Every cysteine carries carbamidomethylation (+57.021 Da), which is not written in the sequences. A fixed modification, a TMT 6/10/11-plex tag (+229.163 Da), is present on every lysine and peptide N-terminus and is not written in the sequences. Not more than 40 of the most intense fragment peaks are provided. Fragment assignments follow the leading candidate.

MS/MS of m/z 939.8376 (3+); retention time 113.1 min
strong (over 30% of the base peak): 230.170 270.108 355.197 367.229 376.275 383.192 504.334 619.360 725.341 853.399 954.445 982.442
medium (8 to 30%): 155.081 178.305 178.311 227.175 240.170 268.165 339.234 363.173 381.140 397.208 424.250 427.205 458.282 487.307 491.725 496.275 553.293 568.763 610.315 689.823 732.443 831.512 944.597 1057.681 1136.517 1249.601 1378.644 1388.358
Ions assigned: 376.275 y(1); 504.334 y(2); 619.360 y(3); 732.443 y(4); 831.512 y(5); 944.597 y(6); 1057.681 y(7); 367.229 b(1); 424.250 b(2); 553.293 b(3); 610.315 b(4); 725.341 b(5); 363.173 b(5)++; 853.399 b(6); 427.205 b(6)++; 982.442 b(7); 491.725 b(7)++; 1136.517 b(9); 568.763 b(9)++; 1249.601 b(10); 1378.644 b(11); 689.823 b(11)++; 487.307 y(2)-NH3; 339.234 a(1); 954.445 a(7); 155.081 int. PG; 227.175 int. II; 268.165 int. PGL; 270.108 int. PGD; 383.192 int. PGDI; 397.208 int. EPGL; 496.275 int. PGDII; 230.170 cleaved tag
Best candidate: HGEGDQEPGLEPGDIIIVLDQK 0.99
Modifications: only the fixed ones
Chemical formula: C118[13C]8H203N29[15N]2O41
Mass error: -1.8 ppm
Protein match: DnaJ homolog subfamily A member 1 (Dnaja1, P63037)
Species: Mus musculus
Neutral mass: 2816.491 Da
Order taken from the database: P8-G9, P12-I15

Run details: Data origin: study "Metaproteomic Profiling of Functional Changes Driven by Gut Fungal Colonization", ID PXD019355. Sample species: Mus musculus. Jejunal tissue lysed by bead-beating, trypsin digested, TMT 6-plex labelled, C18 nanoLC 120 min gradient, Orbitrap Fusion Lumos with MS2 and MS3 (SPS) acquisition. The sample: material: jejunal tissue. Digested with trypsin. The instrument was Orbitrap Fusion Lumos, and the fragmentation method was HCD.